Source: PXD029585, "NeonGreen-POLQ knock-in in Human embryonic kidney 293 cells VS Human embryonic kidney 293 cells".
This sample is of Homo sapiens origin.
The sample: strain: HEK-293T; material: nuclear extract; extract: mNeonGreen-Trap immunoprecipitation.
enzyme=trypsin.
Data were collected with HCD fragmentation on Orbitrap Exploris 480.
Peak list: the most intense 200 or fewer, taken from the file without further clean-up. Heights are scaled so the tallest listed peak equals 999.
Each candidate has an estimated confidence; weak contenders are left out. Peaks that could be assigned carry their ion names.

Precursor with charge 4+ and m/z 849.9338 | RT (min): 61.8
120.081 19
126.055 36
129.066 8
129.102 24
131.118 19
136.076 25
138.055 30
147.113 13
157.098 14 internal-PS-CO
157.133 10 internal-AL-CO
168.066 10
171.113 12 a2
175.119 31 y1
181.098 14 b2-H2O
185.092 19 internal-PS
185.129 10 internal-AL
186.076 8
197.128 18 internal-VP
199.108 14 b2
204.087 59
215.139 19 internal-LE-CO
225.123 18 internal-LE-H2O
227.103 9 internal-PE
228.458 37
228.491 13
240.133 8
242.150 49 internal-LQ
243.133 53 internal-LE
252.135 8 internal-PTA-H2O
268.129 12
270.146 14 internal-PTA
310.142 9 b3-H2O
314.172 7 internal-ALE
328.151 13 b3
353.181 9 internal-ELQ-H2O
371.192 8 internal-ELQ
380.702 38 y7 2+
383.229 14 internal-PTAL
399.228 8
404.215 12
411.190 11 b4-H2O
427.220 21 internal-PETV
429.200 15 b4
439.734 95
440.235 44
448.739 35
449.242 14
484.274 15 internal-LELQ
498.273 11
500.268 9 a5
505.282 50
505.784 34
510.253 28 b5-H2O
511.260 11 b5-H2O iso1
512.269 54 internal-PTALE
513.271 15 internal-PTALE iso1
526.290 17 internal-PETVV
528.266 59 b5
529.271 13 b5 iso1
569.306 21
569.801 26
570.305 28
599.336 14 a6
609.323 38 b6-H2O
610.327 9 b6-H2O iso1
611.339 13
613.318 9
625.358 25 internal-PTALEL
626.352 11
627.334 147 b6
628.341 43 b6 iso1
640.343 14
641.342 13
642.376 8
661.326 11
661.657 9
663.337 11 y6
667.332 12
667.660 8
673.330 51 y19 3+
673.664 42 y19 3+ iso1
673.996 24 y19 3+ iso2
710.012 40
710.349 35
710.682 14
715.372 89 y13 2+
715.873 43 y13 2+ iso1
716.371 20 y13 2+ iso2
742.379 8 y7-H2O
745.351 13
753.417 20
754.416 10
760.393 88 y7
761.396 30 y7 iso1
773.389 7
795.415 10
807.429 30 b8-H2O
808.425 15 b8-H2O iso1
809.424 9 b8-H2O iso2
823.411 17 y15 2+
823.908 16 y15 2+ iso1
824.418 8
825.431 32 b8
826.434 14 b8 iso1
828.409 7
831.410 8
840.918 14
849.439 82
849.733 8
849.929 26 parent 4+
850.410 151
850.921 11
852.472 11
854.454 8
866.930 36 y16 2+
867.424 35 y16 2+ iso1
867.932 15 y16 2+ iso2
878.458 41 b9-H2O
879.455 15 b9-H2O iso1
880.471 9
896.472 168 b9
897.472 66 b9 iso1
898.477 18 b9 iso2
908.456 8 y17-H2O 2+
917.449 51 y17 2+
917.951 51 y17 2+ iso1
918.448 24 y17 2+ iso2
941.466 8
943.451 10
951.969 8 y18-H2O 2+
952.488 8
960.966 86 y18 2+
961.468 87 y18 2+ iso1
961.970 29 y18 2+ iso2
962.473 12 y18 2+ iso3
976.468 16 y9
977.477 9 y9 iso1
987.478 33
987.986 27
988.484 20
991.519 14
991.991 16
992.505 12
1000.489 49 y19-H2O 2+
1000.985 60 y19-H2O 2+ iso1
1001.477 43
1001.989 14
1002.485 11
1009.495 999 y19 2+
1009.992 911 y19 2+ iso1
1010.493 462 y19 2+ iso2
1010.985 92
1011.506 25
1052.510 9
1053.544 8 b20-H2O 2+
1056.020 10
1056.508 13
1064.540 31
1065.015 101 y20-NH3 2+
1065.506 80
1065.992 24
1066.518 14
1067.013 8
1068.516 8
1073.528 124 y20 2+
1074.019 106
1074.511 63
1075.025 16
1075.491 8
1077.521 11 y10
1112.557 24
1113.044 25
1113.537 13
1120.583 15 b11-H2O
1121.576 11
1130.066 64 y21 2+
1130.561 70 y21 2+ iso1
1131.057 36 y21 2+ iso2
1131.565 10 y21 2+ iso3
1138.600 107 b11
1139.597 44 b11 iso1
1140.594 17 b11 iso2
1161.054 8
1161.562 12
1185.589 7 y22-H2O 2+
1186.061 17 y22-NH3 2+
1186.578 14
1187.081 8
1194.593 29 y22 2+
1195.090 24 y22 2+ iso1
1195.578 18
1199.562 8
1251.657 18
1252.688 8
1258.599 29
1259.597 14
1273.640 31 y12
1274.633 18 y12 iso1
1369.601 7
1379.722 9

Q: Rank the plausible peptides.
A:
1. TPETVVPTALELQPSTSTDRPVTSEPTSQATR, probability 0.98

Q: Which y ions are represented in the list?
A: y1, y6, y7, y9, y10, y12, y13, y15, y16, y17, y18, y19, y20, y21 and y22.

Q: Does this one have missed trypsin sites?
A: Missed sites: 0.